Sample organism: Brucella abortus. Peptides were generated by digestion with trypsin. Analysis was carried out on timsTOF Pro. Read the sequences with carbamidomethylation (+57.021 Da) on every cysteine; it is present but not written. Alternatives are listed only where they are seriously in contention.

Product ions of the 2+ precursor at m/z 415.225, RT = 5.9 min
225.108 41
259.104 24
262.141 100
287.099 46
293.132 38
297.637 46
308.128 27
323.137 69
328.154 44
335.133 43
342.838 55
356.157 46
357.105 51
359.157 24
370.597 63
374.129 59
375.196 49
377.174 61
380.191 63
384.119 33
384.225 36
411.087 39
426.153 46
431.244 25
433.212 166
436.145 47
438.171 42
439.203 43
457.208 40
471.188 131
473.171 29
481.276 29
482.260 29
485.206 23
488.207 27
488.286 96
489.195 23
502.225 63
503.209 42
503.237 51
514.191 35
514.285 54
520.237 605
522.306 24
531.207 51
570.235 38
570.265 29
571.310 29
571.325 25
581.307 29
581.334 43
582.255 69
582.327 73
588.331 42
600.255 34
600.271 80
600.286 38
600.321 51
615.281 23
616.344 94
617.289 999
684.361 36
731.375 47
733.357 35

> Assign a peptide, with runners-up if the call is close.
1) VIPSGNDK: 0.98

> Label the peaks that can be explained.
262.141 → y2
433.212 → y4
520.237 → y5
617.289 → y6
359.157 → y3-17
502.225 → y5-18
503.209 → y5-17
600.255 → y6-17
259.104 → internal SGN
287.099 → internal GND
356.157 → internal PSGN
374.129 → internal SGND

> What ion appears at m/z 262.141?
Peak at m/z 262.141, assigned y2: the last 2 residues (DK), charge 1+.

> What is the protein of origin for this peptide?
Beta sliding clamp (dnaN, Q57G09), residues 278 to 285.

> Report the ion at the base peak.
Peak at m/z 617.289, assigned y6: the last 6 residues (PSGNDK), charge 1+.